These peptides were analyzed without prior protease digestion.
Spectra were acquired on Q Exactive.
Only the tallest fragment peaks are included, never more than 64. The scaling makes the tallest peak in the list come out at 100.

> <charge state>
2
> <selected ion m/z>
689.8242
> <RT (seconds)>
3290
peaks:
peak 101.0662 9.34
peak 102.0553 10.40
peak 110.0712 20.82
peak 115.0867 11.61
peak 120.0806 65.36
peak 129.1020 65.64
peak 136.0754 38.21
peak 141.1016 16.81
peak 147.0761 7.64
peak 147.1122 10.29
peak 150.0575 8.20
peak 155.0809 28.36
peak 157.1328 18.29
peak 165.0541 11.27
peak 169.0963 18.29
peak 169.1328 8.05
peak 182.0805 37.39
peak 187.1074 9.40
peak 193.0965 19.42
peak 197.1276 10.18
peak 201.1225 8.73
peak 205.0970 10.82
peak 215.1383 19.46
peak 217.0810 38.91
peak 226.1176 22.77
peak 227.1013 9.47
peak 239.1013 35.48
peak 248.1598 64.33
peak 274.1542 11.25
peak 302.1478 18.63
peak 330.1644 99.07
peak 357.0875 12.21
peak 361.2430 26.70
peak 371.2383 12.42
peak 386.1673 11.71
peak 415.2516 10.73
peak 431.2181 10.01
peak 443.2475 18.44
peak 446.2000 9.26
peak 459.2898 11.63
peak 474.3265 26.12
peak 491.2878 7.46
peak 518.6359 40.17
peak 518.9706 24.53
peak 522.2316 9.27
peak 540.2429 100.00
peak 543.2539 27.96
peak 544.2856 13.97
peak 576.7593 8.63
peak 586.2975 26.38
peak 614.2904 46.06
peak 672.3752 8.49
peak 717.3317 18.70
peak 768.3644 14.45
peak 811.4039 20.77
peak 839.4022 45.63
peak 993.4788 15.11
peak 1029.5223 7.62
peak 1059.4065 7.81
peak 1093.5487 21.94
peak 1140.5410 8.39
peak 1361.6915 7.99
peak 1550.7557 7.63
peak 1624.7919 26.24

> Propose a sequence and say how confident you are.
APPYGQPQPGFGY (0.99)

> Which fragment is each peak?
182.0805 = y1, 239.1013 = y2, 386.1673 = y3, 540.2429 = y5, 169.0963 = b2, 614.2904 = b6, 839.4022 = b8, 993.4788 = b10, 1140.5410 = b11, 141.1016 = a2, 586.2975 = a6, 811.4039 = a8, 302.1478 = internal PGF, 446.2000 = internal PYGQ, 543.2539 = internal PPYGQ, 120.0806 = immonium F, 136.0754 = immonium Y

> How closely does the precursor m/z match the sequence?
We calculate m/z 689.8250, so the error is -1.1 ppm.

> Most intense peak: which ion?
That's y5 at m/z 540.2429, in other words the last 5 residues (PGFGY), charge 1+.

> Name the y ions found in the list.
y1, y2, y3 and y5.